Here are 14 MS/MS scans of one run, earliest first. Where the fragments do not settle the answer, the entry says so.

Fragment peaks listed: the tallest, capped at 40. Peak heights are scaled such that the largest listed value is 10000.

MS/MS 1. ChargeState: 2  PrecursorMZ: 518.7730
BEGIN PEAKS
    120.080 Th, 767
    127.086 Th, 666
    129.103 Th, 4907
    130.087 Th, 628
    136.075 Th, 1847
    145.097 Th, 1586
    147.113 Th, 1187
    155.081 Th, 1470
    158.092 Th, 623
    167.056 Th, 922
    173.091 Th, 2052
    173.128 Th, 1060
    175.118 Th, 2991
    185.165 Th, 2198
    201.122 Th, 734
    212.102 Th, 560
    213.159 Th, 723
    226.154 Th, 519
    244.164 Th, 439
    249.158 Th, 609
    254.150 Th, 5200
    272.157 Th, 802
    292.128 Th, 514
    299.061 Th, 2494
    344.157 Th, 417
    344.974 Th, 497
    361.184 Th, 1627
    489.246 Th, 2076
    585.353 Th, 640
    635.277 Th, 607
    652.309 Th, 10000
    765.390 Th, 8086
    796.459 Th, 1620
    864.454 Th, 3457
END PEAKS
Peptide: ATVLYQGQ[Deamidated]R
Confidence: very likely, 95%
Error: -3.3 ppm; Neutral mass: 1035.531 Da
Assigned peaks: [(136.075, "imm. Y"), (145.097, "a2+"), (155.081, "b2-H2O+"), (158.092, "y1-NH3+"), (173.091, "b2+"), (173.128, "internal TV-CO"), (175.118, "y1+"), (185.165, "internal VL-CO"), (201.122, "internal TV"), (213.159, "internal VL"), (244.164, "a3+"), (254.150, "b3-H2O+"), (272.157, "b3+"), (292.128, "internal YQ"), (344.157, "y3-NH3+"), (361.184, "y3+"), (489.246, "y4+"), (635.277, "y5-NH3+"), (652.309, "y5+"), (765.390, "y6+"), (864.454, "y7+")]

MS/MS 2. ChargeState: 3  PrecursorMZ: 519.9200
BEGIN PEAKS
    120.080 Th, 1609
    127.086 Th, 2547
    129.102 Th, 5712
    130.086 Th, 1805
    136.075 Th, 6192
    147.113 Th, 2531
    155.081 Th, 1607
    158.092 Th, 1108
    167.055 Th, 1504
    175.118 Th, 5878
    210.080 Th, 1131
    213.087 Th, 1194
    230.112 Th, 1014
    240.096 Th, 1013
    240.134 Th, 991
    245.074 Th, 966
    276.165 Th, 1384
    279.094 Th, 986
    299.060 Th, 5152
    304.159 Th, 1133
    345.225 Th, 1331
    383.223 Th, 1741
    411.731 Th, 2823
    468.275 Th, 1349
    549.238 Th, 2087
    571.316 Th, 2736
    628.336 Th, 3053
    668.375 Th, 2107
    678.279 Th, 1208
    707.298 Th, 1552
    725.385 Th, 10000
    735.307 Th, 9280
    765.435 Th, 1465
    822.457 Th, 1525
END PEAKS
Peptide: GYRGDEGPPGPEGLR as its M+1 isotope
Confidence: near certain, 99%
Neutral mass: 1556.738 Da (M+1 peak)
Assigned peaks: [(127.086, "internal GP-CO"), (136.075, "imm. Y"), (155.081, "internal GP"), (158.092, "y1-NH3+"), (175.118, "y1+"), (245.074, "internal DE"), (345.225, "y3+"), (411.731, "y8++"), (549.238, "b5+"), (571.316, "y5+"), (628.336, "y6+"), (678.279, "b6+"), (725.385, "y7+"), (735.307, "b7+"), (822.457, "y8+")]

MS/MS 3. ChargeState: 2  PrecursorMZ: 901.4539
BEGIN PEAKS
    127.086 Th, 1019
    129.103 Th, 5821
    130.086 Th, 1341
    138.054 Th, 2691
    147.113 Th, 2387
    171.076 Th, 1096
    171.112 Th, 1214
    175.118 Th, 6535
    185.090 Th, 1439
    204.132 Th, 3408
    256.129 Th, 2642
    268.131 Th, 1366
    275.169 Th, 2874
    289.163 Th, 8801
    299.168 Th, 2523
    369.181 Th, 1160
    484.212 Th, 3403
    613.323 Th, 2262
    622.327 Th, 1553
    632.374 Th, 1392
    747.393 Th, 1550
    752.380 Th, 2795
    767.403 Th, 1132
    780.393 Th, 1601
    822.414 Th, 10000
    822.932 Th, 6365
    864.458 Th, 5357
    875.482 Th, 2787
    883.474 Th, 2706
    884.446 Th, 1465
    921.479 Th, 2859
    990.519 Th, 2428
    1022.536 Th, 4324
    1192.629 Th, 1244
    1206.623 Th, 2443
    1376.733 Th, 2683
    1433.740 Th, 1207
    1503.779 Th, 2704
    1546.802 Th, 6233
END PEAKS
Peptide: TGPP[Oxidation]GPSGITGPPGPP[Oxidation]GAAGK
Confidence: likely, 65%
Also possible: TGPP[Oxidation]GPSGITGPP[Oxidation]GPPGAAGK (long shot, 5%)
These differ only in where the modification sits.
Neutral mass: 1800.893 Da
Assigned peaks, assuming the first: [(129.103, "y1-H2O+"), (130.086, "y1-NH3+"), (147.113, "y1+"), (171.076, "internal P[Oxidation]G"), (171.112, "internal GI"), (185.090, "internal PS"), (204.132, "y2+"), (256.129, "b3+"), (268.131, "internal GPP[Oxidation]"), (275.169, "y3+"), (369.181, "b4+"), (613.323, "y7+"), (767.403, "y9+"), (780.393, "b9+"), (822.414, "y19++"), (864.458, "y10+"), (921.479, "y11+"), (1022.536, "y12+"), (1192.629, "y14+"), (1376.733, "y16+"), (1433.740, "y17+"), (1546.802, "y18+")]

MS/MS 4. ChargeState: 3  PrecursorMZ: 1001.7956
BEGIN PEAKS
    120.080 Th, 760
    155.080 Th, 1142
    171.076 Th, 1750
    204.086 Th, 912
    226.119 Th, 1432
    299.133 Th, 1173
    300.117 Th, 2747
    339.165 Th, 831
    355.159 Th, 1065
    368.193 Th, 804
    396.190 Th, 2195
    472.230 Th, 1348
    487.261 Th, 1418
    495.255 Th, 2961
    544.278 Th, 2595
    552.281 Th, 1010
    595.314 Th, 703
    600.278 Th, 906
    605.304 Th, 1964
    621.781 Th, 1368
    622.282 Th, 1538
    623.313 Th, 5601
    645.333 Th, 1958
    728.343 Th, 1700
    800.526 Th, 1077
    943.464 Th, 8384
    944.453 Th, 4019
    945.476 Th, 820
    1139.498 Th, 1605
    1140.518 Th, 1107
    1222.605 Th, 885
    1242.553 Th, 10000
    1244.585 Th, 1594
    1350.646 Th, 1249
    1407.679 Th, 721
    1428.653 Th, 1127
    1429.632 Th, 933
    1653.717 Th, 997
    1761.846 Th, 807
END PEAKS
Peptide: GPP[Oxidation]GAVGAP[Oxidation]GPQGFQGPAGEP[Oxidation]GEP[Oxidation]GQTGPAGSR
Confidence: long shot, 35%
Neutral mass: 3002.365 Da
Assigned peaks: [(120.080, "imm. F"), (155.080, "b2+"), (171.076, "internal P[Oxidation]G"), (226.119, "internal PQ"), (299.133, "internal P[Oxidation]GQ"), (300.117, "internal GEP[Oxidation]"), (339.165, "internal PP[Oxidation]GA"), (355.159, "internal PAGE"), (368.193, "a5+"), (396.190, "b5+"), (472.230, "y10++"), (487.261, "y5+"), (495.255, "b6+"), (544.278, "y6+"), (552.281, "b7+"), (600.278, "internal P[Oxidation]GPQGF"), (605.304, "b8-H2O+"), (621.781, "y13++"), (622.282, "y13++ isotope"), (623.313, "b8+"), (645.333, "y7+"), (943.464, "y10+"), (1222.605, "b14+"), (1242.553, "y13+"), (1350.646, "b15+"), (1407.679, "b16+"), (1428.653, "y15+"), (1653.717, "y18+"), (1761.846, "b20+")]

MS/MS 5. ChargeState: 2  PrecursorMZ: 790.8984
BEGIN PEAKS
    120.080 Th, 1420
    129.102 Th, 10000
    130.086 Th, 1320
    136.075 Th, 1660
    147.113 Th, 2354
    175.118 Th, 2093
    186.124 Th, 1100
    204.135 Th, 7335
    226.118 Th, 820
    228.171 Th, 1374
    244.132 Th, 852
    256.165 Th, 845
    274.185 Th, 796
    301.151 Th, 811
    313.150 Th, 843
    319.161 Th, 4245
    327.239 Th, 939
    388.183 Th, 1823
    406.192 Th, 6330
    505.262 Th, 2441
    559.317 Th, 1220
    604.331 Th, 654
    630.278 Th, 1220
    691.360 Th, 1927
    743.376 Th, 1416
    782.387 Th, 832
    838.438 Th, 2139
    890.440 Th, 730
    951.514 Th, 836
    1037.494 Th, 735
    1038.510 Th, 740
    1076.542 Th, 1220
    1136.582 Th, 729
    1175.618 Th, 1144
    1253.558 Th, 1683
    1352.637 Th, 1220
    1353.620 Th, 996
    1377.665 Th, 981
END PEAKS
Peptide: KDNSGQIFSVVSN[Deamidated]GK
Confidence: near certain, 99%
Error: -1.2 ppm; Neutral mass: 1579.782 Da
Assigned peaks: [(120.080, "imm. F"), (129.102, "y1-H2O+"), (130.086, "y1-NH3+"), (147.113, "y1+"), (186.124, "y2-H2O+"), (204.135, "y2+"), (226.118, "b2-H2O+"), (244.132, "b2+"), (301.151, "y3-H2O+"), (319.161, "y3+"), (388.183, "y4-H2O+"), (406.192, "y4+"), (505.262, "y5+"), (604.331, "y6+"), (630.278, "b6+"), (691.360, "y7+"), (743.376, "b7+"), (782.387, "precursor-NH3++"), (838.438, "y8+"), (890.440, "b8+"), (951.514, "y9+"), (1076.542, "b10+"), (1136.582, "y11+"), (1175.618, "b11+"), (1377.665, "b13+")]

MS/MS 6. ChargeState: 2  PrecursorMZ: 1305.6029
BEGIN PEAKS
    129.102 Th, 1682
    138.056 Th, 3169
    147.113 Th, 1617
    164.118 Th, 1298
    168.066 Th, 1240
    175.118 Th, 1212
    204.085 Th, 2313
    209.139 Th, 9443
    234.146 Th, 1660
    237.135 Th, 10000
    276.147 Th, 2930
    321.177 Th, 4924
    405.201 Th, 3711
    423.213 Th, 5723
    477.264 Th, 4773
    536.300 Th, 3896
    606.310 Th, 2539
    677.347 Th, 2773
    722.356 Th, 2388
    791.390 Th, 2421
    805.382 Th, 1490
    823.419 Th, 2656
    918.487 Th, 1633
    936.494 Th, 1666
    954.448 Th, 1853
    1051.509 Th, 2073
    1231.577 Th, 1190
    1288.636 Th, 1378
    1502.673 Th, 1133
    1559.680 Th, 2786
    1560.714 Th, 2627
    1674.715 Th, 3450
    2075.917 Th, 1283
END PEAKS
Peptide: HVWLGETIN[Deamidated]GGSQFEYNAEGVSSK
Confidence: very likely, 90%
Error: -4.7 ppm; Neutral mass: 2609.191 Da
Assigned peaks: [(129.102, "y1-H2O+"), (147.113, "y1+"), (209.139, "a2+"), (234.146, "y2+"), (237.135, "b2+"), (321.177, "y3+"), (405.201, "b3-H2O+"), (423.213, "b3+"), (477.264, "y5+"), (536.300, "b4+"), (606.310, "y6+"), (677.347, "y7+"), (722.356, "b6+"), (791.390, "y8+"), (823.419, "b7+"), (918.487, "b8-H2O+"), (936.494, "b8+"), (954.448, "y9+"), (1051.509, "b9+"), (1502.673, "y14+"), (1559.680, "y15+"), (1674.715, "y16+")]

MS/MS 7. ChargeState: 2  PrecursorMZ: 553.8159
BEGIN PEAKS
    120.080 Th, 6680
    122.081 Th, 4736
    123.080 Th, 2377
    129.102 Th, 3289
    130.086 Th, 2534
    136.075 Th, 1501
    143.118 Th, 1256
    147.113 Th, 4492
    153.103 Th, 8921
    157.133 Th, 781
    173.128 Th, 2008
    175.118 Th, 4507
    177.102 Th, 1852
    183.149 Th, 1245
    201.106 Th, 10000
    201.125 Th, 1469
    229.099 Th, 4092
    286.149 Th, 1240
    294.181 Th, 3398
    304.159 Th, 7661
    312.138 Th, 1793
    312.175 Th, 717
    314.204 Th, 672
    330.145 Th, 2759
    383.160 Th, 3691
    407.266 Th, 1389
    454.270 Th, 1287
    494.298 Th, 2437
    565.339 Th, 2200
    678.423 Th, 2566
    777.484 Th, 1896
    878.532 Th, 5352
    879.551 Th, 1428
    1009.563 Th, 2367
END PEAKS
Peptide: PMTVLASLFK
Confidence: near certain, 99%
Error: -3.0 ppm; Neutral mass: 1105.617 Da
Assigned peaks: [(120.080, "imm. F"), (129.102, "y1-H2O+"), (130.086, "y1-NH3+"), (147.113, "y1+"), (173.128, "internal TV-CO"), (201.106, "a2+"), (201.125, "internal TV"), (229.099, "b2+"), (294.181, "y2+"), (312.138, "b3-H2O+"), (314.204, "internal TVL"), (330.145, "b3+"), (407.266, "y3+"), (494.298, "y4+"), (565.339, "y5+"), (678.423, "y6+"), (777.484, "y7+"), (878.532, "y8+"), (1009.563, "y9+")]

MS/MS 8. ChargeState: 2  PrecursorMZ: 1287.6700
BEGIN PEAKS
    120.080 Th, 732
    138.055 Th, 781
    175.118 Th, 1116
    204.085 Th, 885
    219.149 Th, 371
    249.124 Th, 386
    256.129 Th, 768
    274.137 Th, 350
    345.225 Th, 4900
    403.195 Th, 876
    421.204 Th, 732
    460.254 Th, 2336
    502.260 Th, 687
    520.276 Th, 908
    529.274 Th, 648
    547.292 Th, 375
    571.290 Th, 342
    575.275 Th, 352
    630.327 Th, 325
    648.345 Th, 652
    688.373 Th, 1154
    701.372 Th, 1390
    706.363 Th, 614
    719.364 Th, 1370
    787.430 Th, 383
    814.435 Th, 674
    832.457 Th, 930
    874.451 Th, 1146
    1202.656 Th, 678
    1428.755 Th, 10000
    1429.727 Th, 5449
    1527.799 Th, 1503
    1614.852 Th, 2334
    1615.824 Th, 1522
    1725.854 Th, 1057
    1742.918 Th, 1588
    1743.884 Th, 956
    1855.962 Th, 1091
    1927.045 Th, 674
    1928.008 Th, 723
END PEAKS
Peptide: YVAQLSGIQTQ[Ammonia-loss]ISSLEEQLSQIR
Confidence: long shot, 30%
Neutral mass: 2573.325 Da
Assigned peaks: [(175.118, "y1+"), (701.372, "b7-H2O+"), (719.364, "b7+"), (814.435, "b8-H2O+"), (832.457, "b8+"), (1202.656, "y10+"), (1614.852, "y14+"), (1725.854, "y15-NH3+"), (1742.918, "y15+"), (1855.962, "y16+")]

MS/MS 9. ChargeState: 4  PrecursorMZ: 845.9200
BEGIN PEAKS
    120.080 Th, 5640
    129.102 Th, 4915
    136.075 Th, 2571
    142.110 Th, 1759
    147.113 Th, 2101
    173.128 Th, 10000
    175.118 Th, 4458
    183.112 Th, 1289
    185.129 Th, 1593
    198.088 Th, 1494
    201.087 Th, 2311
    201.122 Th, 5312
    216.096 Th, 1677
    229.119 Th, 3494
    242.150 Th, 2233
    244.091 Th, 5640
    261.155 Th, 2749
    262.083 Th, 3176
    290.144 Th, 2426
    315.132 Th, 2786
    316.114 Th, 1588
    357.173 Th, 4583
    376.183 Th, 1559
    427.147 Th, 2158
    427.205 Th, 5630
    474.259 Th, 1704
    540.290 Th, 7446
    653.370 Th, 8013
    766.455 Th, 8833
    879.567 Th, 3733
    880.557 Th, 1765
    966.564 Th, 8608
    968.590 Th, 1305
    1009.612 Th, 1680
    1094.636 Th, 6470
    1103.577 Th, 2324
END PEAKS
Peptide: IDQAEDFLQNPHEFESAEALQSLLLLHDR as its M+2 isotope
Confidence: likely, 80%
Also possible: IDQAEDFLQN[Deamidated]PHEFESAEALQSLLLLHDR as its M+1 isotope (long shot, 5%)
The extra dalton could be deamidation or an isotope peak.
Neutral mass: 3379.651 Da (M+2 peak)
Assigned peaks, assuming the first: [(120.080, "imm. F"), (175.118, "y1+"), (185.129, "internal AL"), (198.088, "internal QS-H2O"), (201.087, "internal AE"), (201.122, "a2+"), (216.096, "internal QS"), (229.119, "b2+"), (242.150, "internal LQ"), (244.091, "internal DQ"), (290.144, "y2+"), (316.114, "internal AED"), (357.173, "b3+"), (376.183, "internal DFL"), (427.205, "y3+"), (540.290, "y4+"), (653.370, "y5+"), (766.455, "y6+"), (966.564, "y8+"), (1094.636, "y9+")]

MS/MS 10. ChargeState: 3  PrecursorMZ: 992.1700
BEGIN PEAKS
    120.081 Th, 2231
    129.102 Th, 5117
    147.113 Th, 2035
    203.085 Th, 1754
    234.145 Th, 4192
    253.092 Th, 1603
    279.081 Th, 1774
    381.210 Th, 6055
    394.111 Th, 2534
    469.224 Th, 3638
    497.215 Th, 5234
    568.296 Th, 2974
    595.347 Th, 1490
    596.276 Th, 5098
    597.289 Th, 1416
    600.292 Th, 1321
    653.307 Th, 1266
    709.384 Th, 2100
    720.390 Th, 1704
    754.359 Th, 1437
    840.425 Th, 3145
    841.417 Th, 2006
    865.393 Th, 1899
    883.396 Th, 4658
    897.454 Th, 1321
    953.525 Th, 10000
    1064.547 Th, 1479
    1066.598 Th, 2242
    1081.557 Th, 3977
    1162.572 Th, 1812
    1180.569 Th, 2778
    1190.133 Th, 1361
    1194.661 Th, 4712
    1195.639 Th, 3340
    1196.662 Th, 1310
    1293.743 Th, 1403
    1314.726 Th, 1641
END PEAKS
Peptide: LMDHVGTEPSIKEDQVIQLMNTIFSK as its M+1 isotope
Confidence: very likely, 95%
Neutral mass: 2973.488 Da (M+1 peak)
Assigned peaks: [(120.081, "imm. F"), (129.102, "y1-H2O+"), (147.113, "y1+"), (234.145, "y2+"), (253.092, "internal DH"), (381.210, "y3+"), (469.224, "a4+"), (497.215, "b4+"), (568.296, "a5+"), (595.347, "y5+"), (596.276, "b5+"), (653.307, "b6+"), (709.384, "y6+"), (754.359, "b7+"), (840.425, "y7+"), (865.393, "b8-H2O+"), (883.396, "b8+"), (953.525, "y8+"), (1064.547, "y9-NH3+"), (1081.557, "y9+"), (1162.572, "b11-H2O+"), (1180.569, "b11+"), (1194.661, "y10+"), (1293.743, "y11+")]

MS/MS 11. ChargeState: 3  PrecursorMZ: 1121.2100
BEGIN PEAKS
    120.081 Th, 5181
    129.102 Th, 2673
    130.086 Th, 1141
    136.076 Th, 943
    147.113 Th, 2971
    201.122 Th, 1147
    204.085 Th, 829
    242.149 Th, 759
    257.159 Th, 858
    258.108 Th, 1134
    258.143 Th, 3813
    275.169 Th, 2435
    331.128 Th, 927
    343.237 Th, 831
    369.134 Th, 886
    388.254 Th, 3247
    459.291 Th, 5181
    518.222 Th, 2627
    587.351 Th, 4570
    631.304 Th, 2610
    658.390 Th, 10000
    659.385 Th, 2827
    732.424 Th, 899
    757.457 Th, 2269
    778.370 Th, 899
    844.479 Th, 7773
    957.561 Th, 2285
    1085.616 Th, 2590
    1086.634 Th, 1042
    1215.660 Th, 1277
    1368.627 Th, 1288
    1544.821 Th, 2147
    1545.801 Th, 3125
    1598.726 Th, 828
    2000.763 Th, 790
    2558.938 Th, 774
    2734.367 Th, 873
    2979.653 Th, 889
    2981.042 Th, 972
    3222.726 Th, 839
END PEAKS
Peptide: LGMTDIFSSTQADFTSLSDQEQLSVAQALQK as its M+2 isotope
Confidence: toss-up, 60%
Also possible: LGMTDIFSSTQADFTSLSDQEQ[Deamidated]LSVAQALQK as its M+1 isotope (long shot, 10%); LGMTDIFSSTQADFTSLSDQ[Deamidated]EQLSVAQALQK as its M+1 isotope (long shot, 10%); LGMTDIFSSTQ[Deamidated]ADFTSLSDQEQLSVAQALQK as its M+1 isotope (long shot, 10%)
The extra dalton could be deamidation or an isotope peak.
Neutral mass: 3360.608 Da (M+2 peak)
Assigned peaks, assuming the first: [(120.081, "imm. F"), (129.102, "y1-H2O+"), (130.086, "y1-NH3+"), (147.113, "y1+"), (201.122, "internal SL"), (242.149, "internal QL"), (257.159, "y2-H2O+"), (258.108, "internal QE"), (258.143, "y2-NH3+"), (275.169, "y2+"), (388.254, "y3+"), (459.291, "y4+"), (518.222, "b5+"), (587.351, "y5+"), (631.304, "b6+"), (658.390, "y6+"), (757.457, "y7+"), (778.370, "b7+"), (844.479, "y8+"), (957.561, "y9+"), (1085.616, "y10+"), (1544.821, "y14+"), (1598.726, "b15-NH3+")]

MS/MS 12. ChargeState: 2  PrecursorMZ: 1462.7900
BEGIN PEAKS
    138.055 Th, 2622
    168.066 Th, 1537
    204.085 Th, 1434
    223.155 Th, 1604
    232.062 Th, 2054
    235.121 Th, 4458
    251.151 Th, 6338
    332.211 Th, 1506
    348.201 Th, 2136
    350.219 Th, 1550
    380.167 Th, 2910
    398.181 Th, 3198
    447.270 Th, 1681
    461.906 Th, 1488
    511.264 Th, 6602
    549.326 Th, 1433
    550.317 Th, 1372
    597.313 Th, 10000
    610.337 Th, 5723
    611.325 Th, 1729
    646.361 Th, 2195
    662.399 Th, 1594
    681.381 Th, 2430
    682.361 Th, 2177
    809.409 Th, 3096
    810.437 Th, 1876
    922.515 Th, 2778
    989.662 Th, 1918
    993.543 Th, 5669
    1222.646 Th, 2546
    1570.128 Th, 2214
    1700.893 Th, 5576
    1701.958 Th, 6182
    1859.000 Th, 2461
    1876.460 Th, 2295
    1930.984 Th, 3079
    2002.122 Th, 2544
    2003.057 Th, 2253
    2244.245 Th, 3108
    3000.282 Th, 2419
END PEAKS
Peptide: YPHLVAGALAASAPVIAVAGLGNPDQFFR as its M+2 isotope
Confidence: very likely, 90%
Neutral mass: 2923.565 Da (M+2 peak)
Assigned peaks: [(223.155, "internal HL-CO"), (251.151, "internal HL"), (348.201, "internal PHL"), (350.219, "internal HLV"), (380.167, "b3-H2O+"), (398.181, "b3+"), (447.270, "internal PHLV"), (511.264, "b4+"), (597.313, "y4+"), (610.337, "b5+"), (681.381, "b6+"), (809.409, "y6+"), (922.515, "b9+"), (993.543, "b10+"), (1222.646, "b13+"), (1700.893, "y16+"), (1701.958, "b18+"), (1859.000, "y18+")]

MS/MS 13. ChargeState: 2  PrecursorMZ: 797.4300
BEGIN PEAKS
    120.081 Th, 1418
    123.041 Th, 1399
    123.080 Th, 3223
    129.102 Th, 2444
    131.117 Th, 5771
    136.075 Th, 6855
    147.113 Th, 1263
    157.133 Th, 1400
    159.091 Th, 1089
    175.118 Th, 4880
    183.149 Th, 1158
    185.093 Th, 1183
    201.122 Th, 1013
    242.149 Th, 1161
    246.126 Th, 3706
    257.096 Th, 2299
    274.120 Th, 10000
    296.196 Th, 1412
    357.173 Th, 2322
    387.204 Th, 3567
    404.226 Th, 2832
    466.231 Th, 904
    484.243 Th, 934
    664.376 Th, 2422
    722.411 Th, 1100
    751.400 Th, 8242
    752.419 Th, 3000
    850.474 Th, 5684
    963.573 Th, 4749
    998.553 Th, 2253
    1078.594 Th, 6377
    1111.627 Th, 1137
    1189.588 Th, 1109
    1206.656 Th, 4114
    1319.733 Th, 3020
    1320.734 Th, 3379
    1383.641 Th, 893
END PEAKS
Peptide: LC[Carbamidomethyl]LQDLVSFITQR as its M+1 isotope
Confidence: near certain, 99%
Neutral mass: 1592.845 Da (M+1 peak)
Assigned peaks: [(120.081, "imm. F"), (175.118, "y1+"), (242.149, "internal LQ"), (246.126, "a2+"), (274.120, "b2+"), (357.173, "internal LQD"), (387.204, "b3+"), (404.226, "y3+"), (664.376, "y5+"), (751.400, "y6+"), (850.474, "y7+"), (963.573, "y8+"), (1078.594, "y9+"), (1206.656, "y10+"), (1319.733, "y11+"), (1320.734, "y11+ isotope")]

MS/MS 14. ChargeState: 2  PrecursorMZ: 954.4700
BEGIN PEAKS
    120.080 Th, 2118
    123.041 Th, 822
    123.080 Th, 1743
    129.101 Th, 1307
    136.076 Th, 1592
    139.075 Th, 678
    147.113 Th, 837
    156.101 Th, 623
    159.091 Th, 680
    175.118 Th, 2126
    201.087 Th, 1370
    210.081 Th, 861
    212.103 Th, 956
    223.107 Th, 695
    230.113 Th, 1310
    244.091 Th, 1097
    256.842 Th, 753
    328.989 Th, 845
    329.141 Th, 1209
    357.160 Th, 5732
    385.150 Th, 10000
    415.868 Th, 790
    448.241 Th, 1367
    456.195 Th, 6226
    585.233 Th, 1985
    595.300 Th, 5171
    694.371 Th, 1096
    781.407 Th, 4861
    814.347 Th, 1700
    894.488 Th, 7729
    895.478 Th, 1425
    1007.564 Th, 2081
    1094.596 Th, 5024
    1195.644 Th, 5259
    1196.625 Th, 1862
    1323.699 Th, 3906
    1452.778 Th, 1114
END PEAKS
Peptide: C[Pyro-carbamidomethyl]GAIAEQTSILSVFC[Carbamidomethyl]LR
Confidence: likely, 70%
Neutral mass: 1906.925 Da
Assigned peaks: [(120.080, "imm. F"), (175.118, "y1+"), (201.087, "internal AE"), (212.103, "internal QT-H2O"), (230.113, "internal QT"), (357.160, "a4+"), (385.150, "b4+"), (448.241, "y3+"), (456.195, "b5+"), (585.233, "b6+"), (595.300, "y4+"), (694.371, "y5+"), (781.407, "y6+"), (814.347, "b8+"), (894.488, "y7+"), (1007.564, "y8+"), (1094.596, "y9+"), (1195.644, "y10+"), (1323.699, "y11+"), (1452.778, "y12+")]

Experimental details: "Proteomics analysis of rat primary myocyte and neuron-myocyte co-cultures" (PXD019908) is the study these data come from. The biological material was derived from Rattus norvegicus. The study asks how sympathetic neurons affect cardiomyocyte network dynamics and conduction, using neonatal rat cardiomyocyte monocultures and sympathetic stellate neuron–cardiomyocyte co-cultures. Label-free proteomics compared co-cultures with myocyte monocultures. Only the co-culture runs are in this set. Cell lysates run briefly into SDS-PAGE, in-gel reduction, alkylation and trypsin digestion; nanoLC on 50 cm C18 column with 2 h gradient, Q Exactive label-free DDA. The proteins underwent trypsin digestion. The peptides were measured on Q Exactive.